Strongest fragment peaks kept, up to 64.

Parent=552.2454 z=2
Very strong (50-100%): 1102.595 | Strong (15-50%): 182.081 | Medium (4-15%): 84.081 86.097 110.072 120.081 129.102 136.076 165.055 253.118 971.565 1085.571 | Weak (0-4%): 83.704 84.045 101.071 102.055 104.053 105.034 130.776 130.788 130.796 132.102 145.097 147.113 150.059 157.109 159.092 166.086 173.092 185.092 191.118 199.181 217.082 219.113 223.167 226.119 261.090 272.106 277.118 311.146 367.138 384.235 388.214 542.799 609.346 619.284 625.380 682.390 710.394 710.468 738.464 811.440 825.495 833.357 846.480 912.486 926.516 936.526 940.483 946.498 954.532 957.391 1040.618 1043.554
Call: FASQQGMTAY, probable
Calculated mass: 1102.4753 Da
Precursor mass error: +0.8 ppm
Matched intensity: 18%
Protein's organism: Homo sapiens
Interpreted peaks:
m/z 182.081: y1
m/z 253.118: y2
m/z 219.113: b2
m/z 619.284: b6
m/z 833.357: b8-H2O
m/z 191.118: a2
m/z 84.045: immonium Q-NH3
m/z 101.071: immonium Q
m/z 104.053: immonium M
m/z 120.081: immonium F
m/z 136.076: immonium Y

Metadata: This sample is of Homo sapiens origin. Frozen tumor tissue homogenized in CHAPS lysis buffer; MHC I complexes immunoprecipitated with W6/32 antibody beads, acid-eluted, peptides desalted on C18 stage tips; label-free nanoLC-MS/MS (C18, positive mode) on Q Exactive HF or Orbitrap Exploris 480. Recorded for this sample: material: lung tumor tissue; clinical group: non-small cell lung carcinoma; extract: MHC class I immunoprecipitation (W6/32), eluted peptides. Digestion enzyme: none used.